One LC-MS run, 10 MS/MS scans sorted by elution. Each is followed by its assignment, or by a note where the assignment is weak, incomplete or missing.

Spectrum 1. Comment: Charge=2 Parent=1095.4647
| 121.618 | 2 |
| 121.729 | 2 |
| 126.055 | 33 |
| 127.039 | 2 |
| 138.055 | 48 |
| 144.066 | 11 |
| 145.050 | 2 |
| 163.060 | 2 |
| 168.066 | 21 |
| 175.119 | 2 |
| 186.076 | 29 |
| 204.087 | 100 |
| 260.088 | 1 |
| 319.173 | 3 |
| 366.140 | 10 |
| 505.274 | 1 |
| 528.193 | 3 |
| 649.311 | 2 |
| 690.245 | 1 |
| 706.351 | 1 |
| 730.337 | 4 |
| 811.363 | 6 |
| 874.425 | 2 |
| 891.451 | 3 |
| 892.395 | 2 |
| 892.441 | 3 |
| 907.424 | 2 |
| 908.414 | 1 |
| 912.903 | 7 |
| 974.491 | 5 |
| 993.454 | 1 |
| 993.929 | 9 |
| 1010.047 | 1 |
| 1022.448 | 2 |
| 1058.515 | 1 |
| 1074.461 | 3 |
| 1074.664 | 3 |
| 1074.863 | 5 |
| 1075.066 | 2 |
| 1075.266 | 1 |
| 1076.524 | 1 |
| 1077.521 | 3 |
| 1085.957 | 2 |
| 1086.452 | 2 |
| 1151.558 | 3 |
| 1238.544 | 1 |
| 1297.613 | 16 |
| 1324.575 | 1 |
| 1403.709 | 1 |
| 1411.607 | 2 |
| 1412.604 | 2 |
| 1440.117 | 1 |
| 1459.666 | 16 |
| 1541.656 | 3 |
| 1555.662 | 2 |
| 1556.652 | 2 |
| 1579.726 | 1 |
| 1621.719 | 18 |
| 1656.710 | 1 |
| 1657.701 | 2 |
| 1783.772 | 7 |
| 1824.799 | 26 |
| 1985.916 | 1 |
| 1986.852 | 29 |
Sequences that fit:
- DGSVSSTGSSSNTDSNSNSVGSR at M+1, high
Explained intensity: 5% | Observed mass: 2188.915 Da (M+1 peak)
Assigned peaks: {"y1": 175.119, "b3": 260.088, "y3": 319.173, "y5": 505.274, "y7": 706.351, "y9": 907.424, "y10": 1022.448, "parent-H2O++": 1085.957, "parent-NH3++": 1086.452, "y13": 1324.575, "y14": 1411.607, "y14 13C": 1412.604, "y16": 1555.662, "y17": 1656.710, "y17 13C": 1657.701}

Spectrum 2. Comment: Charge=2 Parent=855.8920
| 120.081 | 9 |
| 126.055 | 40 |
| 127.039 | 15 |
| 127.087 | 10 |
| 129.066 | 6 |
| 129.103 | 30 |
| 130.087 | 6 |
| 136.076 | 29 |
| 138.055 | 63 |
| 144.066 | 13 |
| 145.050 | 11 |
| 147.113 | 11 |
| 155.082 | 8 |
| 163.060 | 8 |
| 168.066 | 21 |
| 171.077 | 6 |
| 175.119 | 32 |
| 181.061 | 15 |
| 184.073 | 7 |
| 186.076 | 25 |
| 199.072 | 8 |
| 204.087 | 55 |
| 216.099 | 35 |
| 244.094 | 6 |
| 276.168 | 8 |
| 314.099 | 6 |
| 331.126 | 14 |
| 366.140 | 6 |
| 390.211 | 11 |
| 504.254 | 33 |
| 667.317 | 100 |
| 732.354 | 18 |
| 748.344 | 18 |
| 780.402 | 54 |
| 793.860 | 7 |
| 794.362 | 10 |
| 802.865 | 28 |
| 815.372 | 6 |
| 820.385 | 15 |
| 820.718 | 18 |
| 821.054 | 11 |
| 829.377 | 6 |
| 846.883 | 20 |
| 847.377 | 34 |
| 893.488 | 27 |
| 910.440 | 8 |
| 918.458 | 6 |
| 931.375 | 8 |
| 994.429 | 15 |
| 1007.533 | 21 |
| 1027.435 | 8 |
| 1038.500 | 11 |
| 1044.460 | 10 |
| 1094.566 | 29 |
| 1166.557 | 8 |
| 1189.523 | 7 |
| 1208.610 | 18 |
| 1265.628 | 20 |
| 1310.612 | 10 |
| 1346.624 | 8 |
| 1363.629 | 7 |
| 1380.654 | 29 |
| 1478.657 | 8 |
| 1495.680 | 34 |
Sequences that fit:
- SQDN(deam)GNSNLIYNNTR, very high
Explained intensity: 53% | Observed mass: 1709.769 Da
Assigned peaks: {"imm(Y)": 136.076, "y1": 175.119, "b2-NH3": 199.072, "b2": 216.099, "QD internal": 244.094, "y2": 276.168, "b3-NH3": 314.099, "b3": 331.126, "y3": 390.211, "y4": 504.254, "y5": 667.317, "y13++": 748.344, "y6": 780.402, "parent-H2O++": 846.883, "parent-NH3++": 847.377, "y7": 893.488, "b9": 931.375, "y8": 1007.533, "b10-NH3": 1027.435, "b10": 1044.460, "y9": 1094.566, "b11-H2O": 1189.523, "y10": 1208.610, "y11": 1265.628, "y12-NH3": 1363.629, "y12": 1380.654, "y13-NH3": 1478.657, "y13": 1495.680}

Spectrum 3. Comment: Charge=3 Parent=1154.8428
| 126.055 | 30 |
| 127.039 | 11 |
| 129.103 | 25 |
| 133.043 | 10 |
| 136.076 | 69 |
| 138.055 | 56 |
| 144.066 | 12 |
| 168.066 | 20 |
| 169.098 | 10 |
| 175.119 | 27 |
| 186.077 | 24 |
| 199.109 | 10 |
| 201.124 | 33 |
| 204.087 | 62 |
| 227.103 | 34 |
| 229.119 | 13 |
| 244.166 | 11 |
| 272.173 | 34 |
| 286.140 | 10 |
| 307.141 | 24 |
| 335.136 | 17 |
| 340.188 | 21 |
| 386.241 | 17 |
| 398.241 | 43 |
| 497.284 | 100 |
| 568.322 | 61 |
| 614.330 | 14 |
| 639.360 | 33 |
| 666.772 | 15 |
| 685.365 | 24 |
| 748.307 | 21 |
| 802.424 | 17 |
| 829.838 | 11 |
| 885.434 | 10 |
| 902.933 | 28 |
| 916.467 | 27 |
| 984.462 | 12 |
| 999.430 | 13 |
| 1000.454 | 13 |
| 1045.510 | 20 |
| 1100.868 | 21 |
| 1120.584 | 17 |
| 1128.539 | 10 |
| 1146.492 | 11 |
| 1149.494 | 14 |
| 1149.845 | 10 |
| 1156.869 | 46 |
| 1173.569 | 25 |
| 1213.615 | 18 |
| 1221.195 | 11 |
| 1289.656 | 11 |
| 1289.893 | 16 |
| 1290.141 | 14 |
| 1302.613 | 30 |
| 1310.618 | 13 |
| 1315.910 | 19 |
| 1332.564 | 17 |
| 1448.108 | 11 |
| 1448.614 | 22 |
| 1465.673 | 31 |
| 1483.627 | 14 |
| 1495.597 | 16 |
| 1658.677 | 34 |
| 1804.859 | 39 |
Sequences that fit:
- (cam)-NYGGKPNEDDGQYYPELYEQENYAAPQPR, very low
- NYGGK(cam)PNEDDGQYYPELYEQENYAAPQPR, very low
- NYGGKPNED(cam)DGQYYPELYEQENYAAPQPR, very low
- NYGGKPNEDD(cam)GQYYPELYEQENYAAPQPR, very low
These differ only in where the modification sits.
Observed mass: 3461.507 Da
Assigned peaks (best match): {"imm(Y)": 136.076, "AP internal": 169.098, "y1": 175.119, "PE-CO internal": 199.109, "PE internal": 227.103, "y2": 272.173, "a2": 307.141, "b2": 335.136, "PEL internal": 340.188, "y4": 497.284, "y5": 568.322, "y6": 639.360, "b12++": 666.772, "b13++": 748.307, "y7": 802.424, "b14++": 829.838, "y15++": 902.933, "y8": 916.467, "y16++": 984.462, "b17++": 999.430, "y9": 1045.510, "y10": 1173.569, "y11": 1302.613, "b24++": 1448.108, "b24++ 13C": 1448.614, "y12": 1465.673, "b25++": 1483.627, "b14": 1658.677, "y15": 1804.859}

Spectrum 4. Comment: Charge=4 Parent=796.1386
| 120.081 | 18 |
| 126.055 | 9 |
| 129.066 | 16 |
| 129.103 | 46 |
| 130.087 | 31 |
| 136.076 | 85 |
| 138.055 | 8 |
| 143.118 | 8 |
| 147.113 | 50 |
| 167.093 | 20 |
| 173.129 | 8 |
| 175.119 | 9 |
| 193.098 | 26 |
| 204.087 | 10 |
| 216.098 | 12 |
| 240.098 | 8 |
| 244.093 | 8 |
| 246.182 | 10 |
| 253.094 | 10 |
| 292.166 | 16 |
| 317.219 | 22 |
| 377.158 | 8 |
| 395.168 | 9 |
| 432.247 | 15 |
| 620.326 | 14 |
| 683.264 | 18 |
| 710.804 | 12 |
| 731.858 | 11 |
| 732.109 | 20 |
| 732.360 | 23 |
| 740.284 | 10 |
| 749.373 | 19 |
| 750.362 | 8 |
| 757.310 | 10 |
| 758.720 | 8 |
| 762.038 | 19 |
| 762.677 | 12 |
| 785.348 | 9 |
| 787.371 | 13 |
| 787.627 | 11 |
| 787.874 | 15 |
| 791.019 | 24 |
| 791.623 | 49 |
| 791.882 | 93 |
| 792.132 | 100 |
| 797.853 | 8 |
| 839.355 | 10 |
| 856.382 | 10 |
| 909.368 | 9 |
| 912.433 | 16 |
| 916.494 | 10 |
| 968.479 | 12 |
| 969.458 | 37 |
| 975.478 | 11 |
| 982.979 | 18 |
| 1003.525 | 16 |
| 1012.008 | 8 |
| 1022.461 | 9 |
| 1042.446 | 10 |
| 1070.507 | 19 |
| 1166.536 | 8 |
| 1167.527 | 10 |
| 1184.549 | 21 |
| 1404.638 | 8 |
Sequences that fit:
- EQHDQAAEIHGQAVNAAVDH(cam)SWQAVDAVK, very low
- EQHDQAAEIHGQAVNAAVD(cam)HSWQAVDAVK, very low
These differ only in where the modification sits.
Observed mass: 3180.525 Da
Assigned peaks (best match): {"y1-H2O": 129.103, "y1-NH3": 130.087, "y1": 147.113, "b2-H2O": 240.098, "y2": 246.182, "y3": 317.219, "b3-H2O": 377.158, "b3": 395.168, "y4": 432.247, "y27++++": 731.858, "y27++++ 13C": 732.109, "y27++++ 13C2": 732.360, "parent-NH3++++": 791.882, "parent-NH3++++ 13C": 792.132, "b8": 909.368, "y8": 916.494, "y27+++": 975.478, "y9": 1003.525, "y19++": 1012.008, "b9": 1022.461}

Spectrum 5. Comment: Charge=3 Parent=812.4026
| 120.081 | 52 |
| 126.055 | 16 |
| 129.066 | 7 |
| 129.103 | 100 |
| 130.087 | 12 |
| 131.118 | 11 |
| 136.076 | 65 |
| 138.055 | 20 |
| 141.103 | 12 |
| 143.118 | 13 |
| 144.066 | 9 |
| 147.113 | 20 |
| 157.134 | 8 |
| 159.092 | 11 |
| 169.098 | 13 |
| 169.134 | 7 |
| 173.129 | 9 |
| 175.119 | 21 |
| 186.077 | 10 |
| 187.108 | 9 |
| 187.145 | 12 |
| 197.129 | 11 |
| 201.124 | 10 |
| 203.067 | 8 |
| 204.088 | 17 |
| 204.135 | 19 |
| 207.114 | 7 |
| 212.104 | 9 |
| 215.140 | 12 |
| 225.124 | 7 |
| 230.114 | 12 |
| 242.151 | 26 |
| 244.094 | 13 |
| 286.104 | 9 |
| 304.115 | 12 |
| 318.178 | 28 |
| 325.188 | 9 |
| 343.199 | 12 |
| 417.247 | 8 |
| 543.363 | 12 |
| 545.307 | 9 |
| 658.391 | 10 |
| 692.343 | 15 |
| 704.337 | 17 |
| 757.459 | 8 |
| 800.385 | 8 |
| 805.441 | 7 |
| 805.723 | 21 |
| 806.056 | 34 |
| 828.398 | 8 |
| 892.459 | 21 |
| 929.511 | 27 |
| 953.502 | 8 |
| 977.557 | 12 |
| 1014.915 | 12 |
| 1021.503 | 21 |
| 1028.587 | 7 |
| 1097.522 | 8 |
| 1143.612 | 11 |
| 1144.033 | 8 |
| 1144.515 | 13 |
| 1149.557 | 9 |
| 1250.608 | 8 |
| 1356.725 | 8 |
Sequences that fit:
- IQTIENELDQTQESLM(ox)QVNGK at M+1, moderate
- IQTIEN(deam)ELDQTQESLM(ox)QVNGK, very low
Deamidation and a 13C precursor both add about 1 Da.
Observed mass: 2434.186 Da (M+1 peak)
Assigned peaks (best match): {"y1-H2O": 129.103, "y1-NH3": 130.087, "y1": 147.113, "y2-NH3": 187.108, "y2": 204.135, "b2-NH3": 225.124, "b2": 242.151, "y3": 318.178, "b3-H2O": 325.188, "b3": 343.199, "y4": 417.247, "y5": 545.307, "y6": 692.343, "parent-H2O+++": 806.056, "y8": 892.459, "y9": 1021.503, "y10": 1149.557, "y11": 1250.608}

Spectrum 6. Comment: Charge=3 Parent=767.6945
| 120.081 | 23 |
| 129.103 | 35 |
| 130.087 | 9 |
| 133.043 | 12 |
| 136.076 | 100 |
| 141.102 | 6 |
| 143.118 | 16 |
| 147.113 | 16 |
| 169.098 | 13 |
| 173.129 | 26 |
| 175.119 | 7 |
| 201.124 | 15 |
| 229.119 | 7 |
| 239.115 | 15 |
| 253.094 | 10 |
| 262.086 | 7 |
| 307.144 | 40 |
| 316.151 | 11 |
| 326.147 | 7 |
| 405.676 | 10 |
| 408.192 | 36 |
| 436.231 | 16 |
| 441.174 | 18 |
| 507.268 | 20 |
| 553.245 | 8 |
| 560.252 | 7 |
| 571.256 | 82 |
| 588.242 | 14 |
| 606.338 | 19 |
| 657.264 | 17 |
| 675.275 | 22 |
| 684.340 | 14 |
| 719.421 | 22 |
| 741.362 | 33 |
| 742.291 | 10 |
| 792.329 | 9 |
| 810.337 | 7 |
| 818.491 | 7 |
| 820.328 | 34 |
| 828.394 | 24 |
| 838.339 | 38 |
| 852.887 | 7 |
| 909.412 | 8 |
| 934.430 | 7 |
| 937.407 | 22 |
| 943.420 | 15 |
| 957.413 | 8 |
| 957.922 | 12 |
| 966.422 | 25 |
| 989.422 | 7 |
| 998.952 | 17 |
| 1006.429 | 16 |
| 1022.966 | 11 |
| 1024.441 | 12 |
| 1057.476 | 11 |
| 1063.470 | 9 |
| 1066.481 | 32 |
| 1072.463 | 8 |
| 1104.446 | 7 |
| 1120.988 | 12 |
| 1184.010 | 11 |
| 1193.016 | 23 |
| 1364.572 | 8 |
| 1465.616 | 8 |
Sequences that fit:
- (cam)-DGC(cam)LNHIEENDEVLVAGFGR, very low
- DGC(cam)LNH(cam)IEENDEVLVAGFGR, very low
These differ only in where the modification sits.
Observed mass: 2300.062 Da
Assigned peaks (best match): {"imm(F)": 120.081, "imm(C(cam))": 133.043, "y1": 175.119, "y4": 436.231, "y5": 507.268, "y6": 606.338, "y7": 719.421, "b12++": 742.291, "y8": 818.491}

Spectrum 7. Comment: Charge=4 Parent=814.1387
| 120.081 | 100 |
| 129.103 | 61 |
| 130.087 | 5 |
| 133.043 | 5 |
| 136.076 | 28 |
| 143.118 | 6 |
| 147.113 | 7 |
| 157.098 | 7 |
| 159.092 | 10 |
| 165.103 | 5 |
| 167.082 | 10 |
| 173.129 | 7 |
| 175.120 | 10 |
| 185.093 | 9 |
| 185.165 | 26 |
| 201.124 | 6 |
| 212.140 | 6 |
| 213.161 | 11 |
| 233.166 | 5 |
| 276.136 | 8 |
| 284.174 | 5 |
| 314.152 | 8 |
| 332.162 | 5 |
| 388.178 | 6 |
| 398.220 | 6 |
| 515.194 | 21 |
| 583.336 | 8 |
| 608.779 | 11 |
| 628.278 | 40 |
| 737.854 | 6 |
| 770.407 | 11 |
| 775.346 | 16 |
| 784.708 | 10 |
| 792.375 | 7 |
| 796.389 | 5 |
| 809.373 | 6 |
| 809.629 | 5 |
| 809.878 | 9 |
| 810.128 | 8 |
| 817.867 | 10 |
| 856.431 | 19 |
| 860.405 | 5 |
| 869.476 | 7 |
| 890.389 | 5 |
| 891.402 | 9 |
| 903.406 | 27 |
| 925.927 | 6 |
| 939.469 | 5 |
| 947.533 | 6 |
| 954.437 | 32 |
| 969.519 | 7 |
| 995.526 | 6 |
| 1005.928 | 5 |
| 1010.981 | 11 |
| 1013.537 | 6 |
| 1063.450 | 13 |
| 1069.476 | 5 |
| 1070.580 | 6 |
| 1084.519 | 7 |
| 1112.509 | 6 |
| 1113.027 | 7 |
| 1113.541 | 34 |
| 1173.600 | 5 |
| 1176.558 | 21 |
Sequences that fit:
- FLHIAGMVGSIDNDFC(cam)GTDMTIGTDSALHR at M+2, high
Explained intensity: 34% | Observed mass: 3252.526 Da (M+2 peak)
Assigned peaks: {"imm(F)": 120.081, "imm(C(cam))": 133.043, "y1": 175.120, "a2": 233.166, "b3": 398.220, "y5": 583.336, "y14++": 737.854, "b7": 770.407, "parent-NH3++++": 809.373, "parent-NH3++++ 13C": 809.629, "parent-NH3++++ 13C2": 809.878, "parent-NH3++++ 13C3": 810.128, "y15++": 817.867, "y8": 856.431, "b8": 869.476, "y16++": 891.402, "y9": 969.519, "b10-H2O": 995.526, "y18++": 1005.928, "b10": 1013.537, "y19++": 1063.450, "y10": 1070.580}

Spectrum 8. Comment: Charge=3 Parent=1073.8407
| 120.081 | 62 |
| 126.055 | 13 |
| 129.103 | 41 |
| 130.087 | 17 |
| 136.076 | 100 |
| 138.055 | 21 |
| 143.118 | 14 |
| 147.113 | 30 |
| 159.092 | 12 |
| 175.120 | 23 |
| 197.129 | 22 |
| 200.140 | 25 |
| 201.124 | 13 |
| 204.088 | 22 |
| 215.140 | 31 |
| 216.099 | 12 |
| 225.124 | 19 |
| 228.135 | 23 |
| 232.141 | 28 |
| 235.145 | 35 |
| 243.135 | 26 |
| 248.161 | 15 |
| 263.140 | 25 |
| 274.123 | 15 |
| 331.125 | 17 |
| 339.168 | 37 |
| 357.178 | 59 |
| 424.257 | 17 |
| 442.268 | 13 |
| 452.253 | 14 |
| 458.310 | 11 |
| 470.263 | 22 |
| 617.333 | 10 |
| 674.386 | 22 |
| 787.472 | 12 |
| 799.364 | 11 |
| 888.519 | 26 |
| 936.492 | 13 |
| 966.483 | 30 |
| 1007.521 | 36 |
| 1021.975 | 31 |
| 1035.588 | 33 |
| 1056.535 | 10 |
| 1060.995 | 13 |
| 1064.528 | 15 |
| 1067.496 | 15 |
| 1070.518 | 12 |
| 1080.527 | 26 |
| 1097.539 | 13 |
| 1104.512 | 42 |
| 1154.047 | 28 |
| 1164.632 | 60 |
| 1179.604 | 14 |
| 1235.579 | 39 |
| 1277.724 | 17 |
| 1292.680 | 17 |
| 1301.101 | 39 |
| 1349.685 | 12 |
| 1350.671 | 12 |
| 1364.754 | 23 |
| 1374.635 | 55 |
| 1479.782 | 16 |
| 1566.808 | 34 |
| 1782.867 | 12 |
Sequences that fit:
- ELNIFMYVSNEEDFGHLVNPETYDITK at M+2, very high
Explained intensity: 61% | Observed mass: 3218.500 Da (M+2 peak)
Assigned peaks: {"imm(F)": 120.081, "y1-H2O": 129.103, "y1-NH3": 130.087, "imm(Y)": 136.076, "y1": 147.113, "LN-CO internal": 200.140, "a2": 215.140, "b2-H2O": 225.124, "LN internal": 228.135, "YV-CO internal": 235.145, "b2": 243.135, "y2": 248.161, "YV internal": 263.140, "SNE internal": 331.125, "b3-H2O": 339.168, "b3": 357.178, "LVNP internal": 424.257, "a4": 442.268, "b4-H2O": 452.253, "b4": 470.263, "b5": 617.333, "y8": 966.483, "y18++": 1060.995, "parent-NH3+++": 1067.496, "y9": 1080.527, "b9": 1097.539, "y19++": 1104.512, "y20++": 1154.047, "y10": 1179.604, "y21++": 1235.579, "y11": 1292.680, "y22++": 1301.101, "y23++": 1374.635}

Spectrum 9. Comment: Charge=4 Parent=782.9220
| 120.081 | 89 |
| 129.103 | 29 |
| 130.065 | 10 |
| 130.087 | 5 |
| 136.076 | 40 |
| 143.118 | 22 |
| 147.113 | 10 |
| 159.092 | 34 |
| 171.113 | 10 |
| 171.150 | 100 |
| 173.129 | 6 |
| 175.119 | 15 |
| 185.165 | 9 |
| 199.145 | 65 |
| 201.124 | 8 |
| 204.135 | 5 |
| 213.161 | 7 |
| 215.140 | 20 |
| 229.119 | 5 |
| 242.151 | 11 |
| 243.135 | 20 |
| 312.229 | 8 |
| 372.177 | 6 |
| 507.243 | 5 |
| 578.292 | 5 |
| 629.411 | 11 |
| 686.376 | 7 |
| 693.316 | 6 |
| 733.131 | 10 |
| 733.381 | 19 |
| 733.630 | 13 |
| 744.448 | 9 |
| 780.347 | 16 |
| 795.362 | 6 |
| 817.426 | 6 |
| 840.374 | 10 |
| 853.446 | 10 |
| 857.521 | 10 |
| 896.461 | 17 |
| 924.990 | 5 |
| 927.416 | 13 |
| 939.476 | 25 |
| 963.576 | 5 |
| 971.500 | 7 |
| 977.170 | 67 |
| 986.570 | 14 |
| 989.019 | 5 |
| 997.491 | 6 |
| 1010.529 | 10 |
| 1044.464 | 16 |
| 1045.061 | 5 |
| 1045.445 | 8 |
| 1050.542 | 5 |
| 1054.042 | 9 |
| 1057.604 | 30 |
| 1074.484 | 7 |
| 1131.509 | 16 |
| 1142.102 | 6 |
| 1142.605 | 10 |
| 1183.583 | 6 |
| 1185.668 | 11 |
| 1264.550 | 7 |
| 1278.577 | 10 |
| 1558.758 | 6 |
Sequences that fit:
- VVLEEFQGHLQTLFDWQAELDKLNVR at M+1, high
Explained intensity: 67% | Observed mass: 3127.659 Da (M+1 peak)
Assigned peaks: {"imm(F)": 120.081, "imm(W)": 159.092, "a2": 171.150, "y1": 175.119, "VL-CO internal": 185.165, "b2": 199.145, "LD-CO internal": 201.124, "VL internal": 213.161, "TL internal": 215.140, "LD internal": 229.119, "LQ internal": 242.151, "LE internal": 243.135, "b3": 312.229, "LEE internal": 372.177, "y5": 629.411, "y11++": 686.376, "y24++++": 733.131, "y24++++ 13C": 733.381, "y24++++ 13C2": 733.630, "y13++": 817.426, "y21+++": 853.446, "y7": 857.521, "y22+++": 896.461, "y23+++": 939.476, "y24+++": 977.170, "y8": 986.570, "y17++": 1045.061, "y9": 1057.604, "y19++": 1142.102, "y19++ 13C": 1142.605, "y10": 1185.668}

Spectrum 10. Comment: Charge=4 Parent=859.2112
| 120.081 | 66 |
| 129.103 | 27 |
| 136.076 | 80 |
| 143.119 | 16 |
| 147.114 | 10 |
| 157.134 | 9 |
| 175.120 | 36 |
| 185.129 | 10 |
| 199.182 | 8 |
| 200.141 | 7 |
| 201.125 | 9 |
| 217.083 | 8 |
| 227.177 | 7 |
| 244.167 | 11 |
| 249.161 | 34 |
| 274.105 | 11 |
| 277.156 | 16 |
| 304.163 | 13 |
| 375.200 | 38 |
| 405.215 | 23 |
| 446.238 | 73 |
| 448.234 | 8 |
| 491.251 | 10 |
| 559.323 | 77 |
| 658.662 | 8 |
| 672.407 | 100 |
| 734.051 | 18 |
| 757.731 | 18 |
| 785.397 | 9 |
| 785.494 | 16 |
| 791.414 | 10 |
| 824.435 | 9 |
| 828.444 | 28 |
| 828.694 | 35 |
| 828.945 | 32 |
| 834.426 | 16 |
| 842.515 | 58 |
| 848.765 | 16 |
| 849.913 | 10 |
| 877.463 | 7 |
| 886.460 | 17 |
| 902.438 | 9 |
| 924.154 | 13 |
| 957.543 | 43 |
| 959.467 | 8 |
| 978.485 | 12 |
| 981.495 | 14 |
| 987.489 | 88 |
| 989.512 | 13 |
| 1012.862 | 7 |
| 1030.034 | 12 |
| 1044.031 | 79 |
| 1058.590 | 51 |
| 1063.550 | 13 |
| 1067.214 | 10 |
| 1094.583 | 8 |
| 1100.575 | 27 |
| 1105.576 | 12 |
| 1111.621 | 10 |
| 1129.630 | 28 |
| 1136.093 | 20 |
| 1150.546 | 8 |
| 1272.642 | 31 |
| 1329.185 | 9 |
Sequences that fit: none found
Observed mass: 3432.816 Da

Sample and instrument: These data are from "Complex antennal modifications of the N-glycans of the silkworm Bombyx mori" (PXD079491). Origin (species): Bombyx mori. The study characterises the N-glycome and N-glycoproteome of the silkworm Bombyx mori larvae and pupae, including virus-susceptible and virus-resistant strains, and finds glucuronylated and phosphorylcholine-modified glycans. The deposited run is a HILIC-enriched tryptic glycopeptide sample used to identify which proteins carry these glycans. The sample: extract: HILIC glycopeptide enrichment, trypsin in-solution digest. The enzyme used for digestion was trypsin. Spectra from Q Exactive HF, fragmentation method HCD.